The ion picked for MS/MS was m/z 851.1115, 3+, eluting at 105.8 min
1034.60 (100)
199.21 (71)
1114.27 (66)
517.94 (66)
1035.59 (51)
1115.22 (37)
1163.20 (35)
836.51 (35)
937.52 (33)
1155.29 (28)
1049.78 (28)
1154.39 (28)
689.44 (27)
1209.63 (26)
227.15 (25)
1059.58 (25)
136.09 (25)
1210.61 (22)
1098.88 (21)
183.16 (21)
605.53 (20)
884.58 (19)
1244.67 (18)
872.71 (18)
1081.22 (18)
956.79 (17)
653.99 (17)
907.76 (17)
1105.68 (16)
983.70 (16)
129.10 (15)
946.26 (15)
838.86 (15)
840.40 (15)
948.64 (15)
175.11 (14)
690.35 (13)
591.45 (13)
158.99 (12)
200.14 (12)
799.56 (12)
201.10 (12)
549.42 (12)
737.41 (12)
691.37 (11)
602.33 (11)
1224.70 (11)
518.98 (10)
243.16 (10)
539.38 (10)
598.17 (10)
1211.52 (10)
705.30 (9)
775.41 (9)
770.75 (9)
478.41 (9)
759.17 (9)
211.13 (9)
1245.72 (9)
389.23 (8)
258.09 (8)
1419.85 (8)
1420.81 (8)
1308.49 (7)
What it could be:
1. LLEGEESRIS[+79.9663]LPLPTFSSLNLR, probability 65%
2. LLEGEES[+79.9663]RISLPLPTFSSLNLR, probability 30%
Too few site-determining ions to place the modification firmly.
From protein: Vimentin (Vim, P20152); Precursor neutral mass: 2550.313 Da
Peak annotations, taking the likeliest candidate:
175.11 → y1
602.33 → y5
689.44 → y6
836.51 → y7
937.52 → y8
1034.60 → y9
517.94 → y9^2+
1244.67 → y11
1098.88 → y19^2+
1163.20 → y20^2+
227.15 → b2
956.79 → y17-98^2+
1049.78 → y19-98^2+
1114.27 → y20-98^2+
1209.63 → b11-98
605.53 → b11-98^2+
653.99 → b12-98^2+
1419.85 → b13-98
199.21 → a2
759.17 → b14-98^2+ or b13^2+
690.35 → y6 isotope
1035.59 → y9 isotope
1210.61 → b11-98 isotope
1245.72 → y11 isotope
1420.81 → b13-98 isotope

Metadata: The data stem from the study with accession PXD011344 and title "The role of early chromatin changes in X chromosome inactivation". Origin (species): Mus musculus. Digested with trypsin. Data were collected with HCD fragmentation on Orbitrap Fusion. Fragment tolerance: 0.5 m/z.